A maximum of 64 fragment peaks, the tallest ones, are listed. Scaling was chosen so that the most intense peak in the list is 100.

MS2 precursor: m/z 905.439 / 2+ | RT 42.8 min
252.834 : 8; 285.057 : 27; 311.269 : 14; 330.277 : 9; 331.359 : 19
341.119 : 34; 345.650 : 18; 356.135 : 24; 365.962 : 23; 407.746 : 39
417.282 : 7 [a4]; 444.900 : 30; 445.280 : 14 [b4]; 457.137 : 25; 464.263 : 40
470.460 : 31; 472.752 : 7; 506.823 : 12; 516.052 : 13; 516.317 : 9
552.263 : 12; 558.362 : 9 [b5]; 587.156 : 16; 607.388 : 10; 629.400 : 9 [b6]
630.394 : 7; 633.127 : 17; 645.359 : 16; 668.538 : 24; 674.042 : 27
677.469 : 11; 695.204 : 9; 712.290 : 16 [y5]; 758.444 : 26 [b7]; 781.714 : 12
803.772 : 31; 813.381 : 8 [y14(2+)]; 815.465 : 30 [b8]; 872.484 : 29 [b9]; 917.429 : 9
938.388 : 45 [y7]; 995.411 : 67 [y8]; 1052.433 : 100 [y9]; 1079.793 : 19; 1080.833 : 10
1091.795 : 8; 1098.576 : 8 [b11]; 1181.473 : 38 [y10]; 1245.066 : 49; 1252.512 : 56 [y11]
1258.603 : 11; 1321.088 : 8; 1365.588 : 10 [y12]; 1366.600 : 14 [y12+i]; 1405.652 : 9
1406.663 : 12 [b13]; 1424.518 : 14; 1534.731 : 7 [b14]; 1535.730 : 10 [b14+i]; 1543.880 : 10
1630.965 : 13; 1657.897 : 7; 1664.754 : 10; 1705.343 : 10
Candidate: IALFIAEGGPEC[+58.0055]FQQ[+0.9840]K
Match probability: 0.55
Alternatives: IALFIAEGGPEC[+58.0055]FQ[+0.9840]QK 0.35
The doubt is over which residue is modified.
Neutral mass: 1808.863 Da

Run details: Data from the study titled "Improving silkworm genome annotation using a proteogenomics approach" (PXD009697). Sample organism: Bombyx mori. Proteogenomic reannotation of the silkworm genome using about 9.8 million mass spectra pooled from earlier proteomics analyses of many silkworm tissues (silk glands, gonads, head, brain, endocrine glands, hemolymph, fat body, embryo) of domestic silkworm and posterior silk gland of wild silkworm. Spectra were searched to find new genes, splice variants and corrected gene models. Cleaved with trypsin. Acquisition instrument: LTQ Orbitrap.